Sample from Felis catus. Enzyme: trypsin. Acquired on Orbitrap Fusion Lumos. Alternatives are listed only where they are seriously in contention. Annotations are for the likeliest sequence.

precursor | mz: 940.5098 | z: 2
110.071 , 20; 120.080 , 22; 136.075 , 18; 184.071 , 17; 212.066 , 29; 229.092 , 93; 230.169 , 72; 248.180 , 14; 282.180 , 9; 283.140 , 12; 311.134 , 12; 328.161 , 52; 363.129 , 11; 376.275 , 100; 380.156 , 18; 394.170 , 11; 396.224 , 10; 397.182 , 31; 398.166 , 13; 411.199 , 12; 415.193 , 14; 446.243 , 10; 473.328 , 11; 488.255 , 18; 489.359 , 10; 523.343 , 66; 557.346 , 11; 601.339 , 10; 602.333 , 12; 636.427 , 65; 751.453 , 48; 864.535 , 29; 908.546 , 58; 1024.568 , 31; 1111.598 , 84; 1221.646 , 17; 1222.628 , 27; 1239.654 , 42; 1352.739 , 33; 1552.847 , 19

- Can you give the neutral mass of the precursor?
  Mass (neutral) 1879.005 Da, computed as (m/z − 1.00728) × 2.

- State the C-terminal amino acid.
  Lysine, i.e. K.

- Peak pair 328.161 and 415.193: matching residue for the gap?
  A gap of 87.032 fits serine (S), residue mass 87.032.

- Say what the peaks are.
  376.275 y1 +K(tmt) | 523.343 y2 +F | 636.427 y3 +L | 751.453 y4 +D | 864.535 y5 +I | 1024.568 y6 +C(cam) | 1111.598 y7 +S | 1239.654 y8 +Q | 1352.739 y9 +L | 1552.847 y11 +SL | 229.092 b2 +NN | 328.161 b3 +V | 415.193 b4 +S | 1221.646 y8-H2O | 1222.628 y8-NH3 | 212.066 b2-NH3 | 311.134 b3-NH3 | 397.182 b4-H2O | 398.166 b4-NH3 | 120.080 immonium F | 230.169 intact tag

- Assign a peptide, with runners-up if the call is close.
  NNVSLLQSC(cam)IDLFK(tmt) [secure]